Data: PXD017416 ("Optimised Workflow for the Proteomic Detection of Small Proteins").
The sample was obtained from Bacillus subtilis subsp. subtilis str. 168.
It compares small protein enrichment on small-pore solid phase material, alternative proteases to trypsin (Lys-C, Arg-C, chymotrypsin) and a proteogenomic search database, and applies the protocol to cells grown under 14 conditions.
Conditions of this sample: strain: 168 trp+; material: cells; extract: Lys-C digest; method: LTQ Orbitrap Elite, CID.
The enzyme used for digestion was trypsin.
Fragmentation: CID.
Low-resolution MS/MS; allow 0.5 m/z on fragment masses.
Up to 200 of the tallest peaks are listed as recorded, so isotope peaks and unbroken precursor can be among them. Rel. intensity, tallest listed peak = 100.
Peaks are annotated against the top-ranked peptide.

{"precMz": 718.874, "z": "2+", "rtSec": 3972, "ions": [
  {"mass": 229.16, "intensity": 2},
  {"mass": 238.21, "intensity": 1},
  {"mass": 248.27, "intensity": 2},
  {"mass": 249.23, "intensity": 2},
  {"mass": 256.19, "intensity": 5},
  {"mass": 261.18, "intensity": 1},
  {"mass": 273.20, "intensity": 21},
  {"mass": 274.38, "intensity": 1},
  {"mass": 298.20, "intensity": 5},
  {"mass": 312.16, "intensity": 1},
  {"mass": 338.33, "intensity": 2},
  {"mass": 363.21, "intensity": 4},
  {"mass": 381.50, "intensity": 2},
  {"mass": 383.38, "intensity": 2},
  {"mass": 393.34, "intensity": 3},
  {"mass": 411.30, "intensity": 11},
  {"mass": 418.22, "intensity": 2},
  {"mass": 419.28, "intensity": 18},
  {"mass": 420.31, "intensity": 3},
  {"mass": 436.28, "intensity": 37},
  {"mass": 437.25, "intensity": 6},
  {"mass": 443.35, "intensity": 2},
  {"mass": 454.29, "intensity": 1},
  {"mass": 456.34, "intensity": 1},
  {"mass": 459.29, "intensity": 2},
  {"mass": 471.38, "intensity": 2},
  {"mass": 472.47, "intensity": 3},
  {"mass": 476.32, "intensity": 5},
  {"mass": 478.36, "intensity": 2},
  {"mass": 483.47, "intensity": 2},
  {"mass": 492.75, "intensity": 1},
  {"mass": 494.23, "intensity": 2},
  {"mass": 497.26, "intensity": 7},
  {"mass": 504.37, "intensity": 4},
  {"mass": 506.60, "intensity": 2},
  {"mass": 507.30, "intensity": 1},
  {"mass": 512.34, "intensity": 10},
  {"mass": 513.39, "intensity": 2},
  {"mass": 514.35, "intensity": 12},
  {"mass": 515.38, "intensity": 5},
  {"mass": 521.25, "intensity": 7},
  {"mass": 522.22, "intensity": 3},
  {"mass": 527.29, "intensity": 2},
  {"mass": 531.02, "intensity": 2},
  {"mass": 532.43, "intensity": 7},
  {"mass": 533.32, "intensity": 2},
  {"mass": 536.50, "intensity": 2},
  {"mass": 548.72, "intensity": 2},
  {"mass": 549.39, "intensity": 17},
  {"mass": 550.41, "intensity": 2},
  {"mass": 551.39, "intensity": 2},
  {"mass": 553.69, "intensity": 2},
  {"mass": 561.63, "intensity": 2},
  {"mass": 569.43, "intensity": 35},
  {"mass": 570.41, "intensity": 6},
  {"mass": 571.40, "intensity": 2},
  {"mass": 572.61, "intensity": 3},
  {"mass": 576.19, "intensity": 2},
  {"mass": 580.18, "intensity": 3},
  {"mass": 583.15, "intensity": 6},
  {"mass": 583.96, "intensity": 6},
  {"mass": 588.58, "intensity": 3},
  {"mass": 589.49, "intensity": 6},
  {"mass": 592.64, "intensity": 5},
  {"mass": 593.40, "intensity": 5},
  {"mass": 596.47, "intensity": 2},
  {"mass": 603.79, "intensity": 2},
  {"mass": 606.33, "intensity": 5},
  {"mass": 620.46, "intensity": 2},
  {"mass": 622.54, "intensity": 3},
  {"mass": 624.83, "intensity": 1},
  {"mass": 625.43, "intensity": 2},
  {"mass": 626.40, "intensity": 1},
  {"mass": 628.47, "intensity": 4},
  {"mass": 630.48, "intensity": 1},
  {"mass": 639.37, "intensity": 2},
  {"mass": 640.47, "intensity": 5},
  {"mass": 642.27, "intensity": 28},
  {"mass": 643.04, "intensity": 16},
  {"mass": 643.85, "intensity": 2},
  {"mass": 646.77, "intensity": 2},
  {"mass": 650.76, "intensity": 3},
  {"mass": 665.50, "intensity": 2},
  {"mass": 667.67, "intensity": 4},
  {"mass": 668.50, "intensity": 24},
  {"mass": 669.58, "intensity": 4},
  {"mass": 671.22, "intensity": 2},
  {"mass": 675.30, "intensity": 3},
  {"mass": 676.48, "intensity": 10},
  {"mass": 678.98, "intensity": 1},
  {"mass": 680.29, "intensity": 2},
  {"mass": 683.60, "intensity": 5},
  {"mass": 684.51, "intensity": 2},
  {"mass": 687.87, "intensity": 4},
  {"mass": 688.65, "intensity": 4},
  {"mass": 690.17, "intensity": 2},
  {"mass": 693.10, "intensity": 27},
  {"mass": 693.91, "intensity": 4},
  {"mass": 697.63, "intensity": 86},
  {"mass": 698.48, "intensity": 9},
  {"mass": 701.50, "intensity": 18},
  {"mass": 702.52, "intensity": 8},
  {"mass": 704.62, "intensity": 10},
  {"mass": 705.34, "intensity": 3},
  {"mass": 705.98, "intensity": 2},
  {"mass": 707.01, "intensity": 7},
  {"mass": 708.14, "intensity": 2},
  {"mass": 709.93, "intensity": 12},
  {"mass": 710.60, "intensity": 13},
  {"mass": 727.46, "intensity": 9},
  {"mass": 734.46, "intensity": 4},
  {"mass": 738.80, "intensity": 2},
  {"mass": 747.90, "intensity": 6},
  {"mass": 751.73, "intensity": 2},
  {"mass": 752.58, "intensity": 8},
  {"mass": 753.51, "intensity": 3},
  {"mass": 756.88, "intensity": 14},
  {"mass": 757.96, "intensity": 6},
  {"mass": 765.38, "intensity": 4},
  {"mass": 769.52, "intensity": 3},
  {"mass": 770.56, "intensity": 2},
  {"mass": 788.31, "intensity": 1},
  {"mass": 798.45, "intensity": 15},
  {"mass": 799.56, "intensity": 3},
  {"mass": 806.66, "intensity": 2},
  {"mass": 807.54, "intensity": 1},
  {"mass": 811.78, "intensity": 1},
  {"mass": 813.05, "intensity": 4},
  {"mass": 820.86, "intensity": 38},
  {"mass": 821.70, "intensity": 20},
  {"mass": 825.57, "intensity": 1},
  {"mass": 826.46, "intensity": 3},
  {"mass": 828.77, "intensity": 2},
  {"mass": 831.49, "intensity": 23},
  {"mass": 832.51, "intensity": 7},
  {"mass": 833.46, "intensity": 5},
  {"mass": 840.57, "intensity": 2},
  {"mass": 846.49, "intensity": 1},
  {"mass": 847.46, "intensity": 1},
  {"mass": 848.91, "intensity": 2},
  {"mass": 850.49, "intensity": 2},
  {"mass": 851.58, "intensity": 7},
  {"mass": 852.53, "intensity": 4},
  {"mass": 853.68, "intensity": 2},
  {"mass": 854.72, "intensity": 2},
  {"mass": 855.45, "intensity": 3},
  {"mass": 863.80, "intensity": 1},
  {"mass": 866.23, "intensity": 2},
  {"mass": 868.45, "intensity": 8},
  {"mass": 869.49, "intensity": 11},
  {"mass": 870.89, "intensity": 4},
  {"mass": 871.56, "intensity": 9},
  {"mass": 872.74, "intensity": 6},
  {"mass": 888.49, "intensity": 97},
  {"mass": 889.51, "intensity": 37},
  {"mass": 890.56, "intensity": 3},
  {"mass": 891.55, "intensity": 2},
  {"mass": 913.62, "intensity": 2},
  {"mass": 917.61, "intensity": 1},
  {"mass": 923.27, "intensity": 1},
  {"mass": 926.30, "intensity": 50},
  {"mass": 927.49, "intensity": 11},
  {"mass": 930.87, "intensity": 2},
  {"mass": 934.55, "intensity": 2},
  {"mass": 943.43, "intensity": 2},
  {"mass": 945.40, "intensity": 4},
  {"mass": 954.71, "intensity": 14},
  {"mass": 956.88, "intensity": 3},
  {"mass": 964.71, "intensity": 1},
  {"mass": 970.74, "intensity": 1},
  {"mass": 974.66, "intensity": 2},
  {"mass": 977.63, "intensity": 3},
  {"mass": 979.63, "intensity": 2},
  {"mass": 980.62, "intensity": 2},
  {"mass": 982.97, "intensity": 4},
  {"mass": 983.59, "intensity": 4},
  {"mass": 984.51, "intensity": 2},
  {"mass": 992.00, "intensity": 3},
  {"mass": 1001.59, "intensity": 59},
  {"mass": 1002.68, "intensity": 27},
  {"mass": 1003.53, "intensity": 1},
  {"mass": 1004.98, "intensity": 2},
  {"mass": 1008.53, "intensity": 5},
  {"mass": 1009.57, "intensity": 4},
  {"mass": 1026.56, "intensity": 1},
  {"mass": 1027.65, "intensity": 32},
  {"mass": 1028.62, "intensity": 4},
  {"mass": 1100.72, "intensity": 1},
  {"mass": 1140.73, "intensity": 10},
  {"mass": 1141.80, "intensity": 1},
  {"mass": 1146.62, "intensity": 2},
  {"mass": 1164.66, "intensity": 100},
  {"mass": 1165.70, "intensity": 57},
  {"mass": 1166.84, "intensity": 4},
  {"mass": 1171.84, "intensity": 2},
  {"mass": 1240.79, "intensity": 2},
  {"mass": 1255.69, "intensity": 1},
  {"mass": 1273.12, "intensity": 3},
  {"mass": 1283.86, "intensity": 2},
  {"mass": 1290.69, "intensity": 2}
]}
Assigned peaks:
248.27 y2+
411.30 y3+
512.34 y4+
569.43 y5+
668.50 y6+
831.49 y7+
888.49 y8+
1001.59 y9+
1164.66 y10+
273.20 b2+
436.28 b3+
549.39 b4+
606.33 b5+
769.52 b6+
868.45 b7+
871.56 y8-NH3+
983.59 y9-H2O+
256.19 b2-NH3+
419.28 b3-NH3+
532.43 b4-NH3+
850.49 b7-H2O+
851.58 b7-NH3+
1008.53 b9-H2O+
709.93 precursor-H2O++
420.31 b3-NH3+ isotope
437.25 b3+ isotope
513.39 y4+ isotope
533.32 b4-NH3+ isotope
550.41 b4+ isotope
570.41 y5+ isotope
669.58 y6+ isotope
770.56 b6+ isotope
832.51 y7+ isotope
852.53 b7-NH3+ isotope
872.74 y8-NH3+ isotope
889.51 y8+ isotope
984.51 y9-H2O+ isotope
1002.68 y9+ isotope
1165.70 y10+ isotope
Best hit: (+43.01)-TKYIGYVGTYTK
Estimated confidence: about even, 60%
Other contenders: TK(+43.01)YIGYVGTYTK (less likely, 30%)
Localization is not certain.
Protein match: 6-phosphogluconolactonase (pgl, O34499)